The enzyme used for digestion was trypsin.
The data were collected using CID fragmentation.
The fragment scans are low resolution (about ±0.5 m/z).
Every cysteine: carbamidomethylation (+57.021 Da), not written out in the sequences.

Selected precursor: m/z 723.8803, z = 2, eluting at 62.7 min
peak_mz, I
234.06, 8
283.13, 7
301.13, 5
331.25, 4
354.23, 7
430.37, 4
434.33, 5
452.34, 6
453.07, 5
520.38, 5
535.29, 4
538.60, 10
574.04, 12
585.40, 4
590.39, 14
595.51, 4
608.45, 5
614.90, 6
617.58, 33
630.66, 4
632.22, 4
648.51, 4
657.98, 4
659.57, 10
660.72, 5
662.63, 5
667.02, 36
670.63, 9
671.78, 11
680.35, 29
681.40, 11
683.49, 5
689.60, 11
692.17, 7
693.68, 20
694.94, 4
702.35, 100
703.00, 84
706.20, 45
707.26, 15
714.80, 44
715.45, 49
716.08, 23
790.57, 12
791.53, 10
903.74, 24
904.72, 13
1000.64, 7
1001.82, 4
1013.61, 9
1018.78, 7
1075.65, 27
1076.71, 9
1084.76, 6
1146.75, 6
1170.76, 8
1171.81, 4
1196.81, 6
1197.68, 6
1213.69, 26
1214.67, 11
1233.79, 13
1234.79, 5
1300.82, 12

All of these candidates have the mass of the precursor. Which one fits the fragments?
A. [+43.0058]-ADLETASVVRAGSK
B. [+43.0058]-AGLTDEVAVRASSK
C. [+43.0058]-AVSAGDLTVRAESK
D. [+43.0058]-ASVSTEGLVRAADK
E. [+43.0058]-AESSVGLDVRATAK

[+43.0058]-AVSAGDLTVRAESK, labeled C. Totals of matched b and y ions: 6 for A, 5 for B, 20 for C, 6 for D and 5 for E.

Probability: 0.90
Peak identities:
| m/z | ion |
|---|---|
| 283.13 | b3-H2O |
| 301.13 | b3 |
| 354.23 | b4-H2O |
| 434.33 | y4 |
| 452.34 | y8²⁺ |
| 538.60 | y10²⁺ |
| 574.04 | y11²⁺ |
| 590.39 | y5 |
| 608.45 | y12-H2O²⁺ |
| 617.58 | y12²⁺ |
| 657.98 | y13-H2O²⁺ |
| 667.02 | y13²⁺ |
| 689.60 | y6 |
| 714.80 | parent-H2O²⁺ |
| 790.57 | y7 |
| 903.74 | y8 |
| 904.72 | y8+i |
| 1000.64 | y9-H2O |
| 1001.82 | y9-H2O+i |
| 1013.61 | b10 |
| 1018.78 | y9 |
| 1075.65 | y10 |
| 1076.71 | y10+i |
| 1084.76 | b11 |
| 1146.75 | y11 |
| 1196.81 | b12-NH3 |
| 1197.68 | b12-NH3+i |
| 1213.69 | b12 |
| 1214.67 | b12+i |
| 1233.79 | y12 |
| 1234.79 | y12+i |
| 1300.82 | b13 |